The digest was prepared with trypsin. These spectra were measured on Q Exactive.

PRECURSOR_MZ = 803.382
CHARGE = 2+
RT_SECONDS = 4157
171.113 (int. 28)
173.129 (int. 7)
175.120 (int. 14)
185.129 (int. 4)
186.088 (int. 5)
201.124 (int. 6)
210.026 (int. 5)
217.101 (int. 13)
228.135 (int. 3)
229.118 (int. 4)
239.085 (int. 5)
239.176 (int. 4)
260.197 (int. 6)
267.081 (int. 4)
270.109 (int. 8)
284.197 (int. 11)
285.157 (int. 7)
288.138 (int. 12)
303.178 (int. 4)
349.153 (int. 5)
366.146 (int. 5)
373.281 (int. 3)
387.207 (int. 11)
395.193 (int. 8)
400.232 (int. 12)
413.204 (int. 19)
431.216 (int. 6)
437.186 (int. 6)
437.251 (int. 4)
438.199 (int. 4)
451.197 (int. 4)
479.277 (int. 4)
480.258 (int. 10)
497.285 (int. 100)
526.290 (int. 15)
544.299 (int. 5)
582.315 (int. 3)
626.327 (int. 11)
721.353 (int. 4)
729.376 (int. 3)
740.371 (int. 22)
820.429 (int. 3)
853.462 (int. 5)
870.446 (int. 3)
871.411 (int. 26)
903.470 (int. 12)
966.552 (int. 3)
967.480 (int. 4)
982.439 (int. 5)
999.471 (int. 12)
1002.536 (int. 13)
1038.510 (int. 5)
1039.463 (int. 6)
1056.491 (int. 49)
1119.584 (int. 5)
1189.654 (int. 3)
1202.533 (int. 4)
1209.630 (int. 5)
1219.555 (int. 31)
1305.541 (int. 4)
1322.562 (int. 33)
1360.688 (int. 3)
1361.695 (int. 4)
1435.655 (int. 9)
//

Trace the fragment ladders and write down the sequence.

Converting the precursor at m/z 803.382 (2+) to neutral mass gives 1604.749 Da.

y ladder (C-terminus first), start = water + proton (19.018):
y1 175.120: +156.102 = R
y 303.178: +128.058 = a mass that would fit Q, or A + G
y 400.232: +97.054 = P
y 497.285: +97.053 = P
y 626.327: +129.042 = E
y 740.371: +114.044 = N
y 871.411: +131.040 = M
y 999.471: +128.060 = Q
y 1056.491: +57.020 = G
y 1219.555: +163.064 = Y
y 1322.562: +103.007 = C
y 1435.655: +113.093 = L/I
Between the last y ion and the whole peptide (MH+): 170.10 = a mass that would fit A + V, or G + L/I

b series (read from the N-terminus; start 1.007, a proton):
b2 171.113: +170.106 = a mass that would fit A + V, or G + L/I
b3 284.197: +113.084 = L/I
b4 387.207: +103.010 = C

These singly charged ions give only part of the sequence: [170.106 Da]LCYGQMNEPP[128.058 Da]R. Any L could be I.

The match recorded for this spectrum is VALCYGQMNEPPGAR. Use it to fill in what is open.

170.106: VA, 170.106 by calculation
128.058: GA, 128.059 by calculation
Peptide mass: 1604.744 Da (calculated).

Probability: 99%
Interpreted peaks:
497.285: y5+
1056.491: y10+
1322.562: y12+
1219.555: y11+
171.113: b2+
871.411: y8+
740.371: y7+
175.120: y1+
217.101: internal-LC
400.232: y4+
288.138: internal-ALC
999.471: y9+
626.327: y6+
284.197: b3+
387.207: b4+
480.258: y5-NH3+
1435.655: y13+
437.186: internal-LCYG
1039.463: y10-NH3+
349.153: internal-YGQ
186.088: internal-GQ
239.085: internal-CY-CO
982.439: y9-NH3+
1305.541: y12-NH3+
267.081: internal-CY
1202.533: y11-NH3+
303.178: y3+
185.129: internal-AL
438.199: internal-NEPP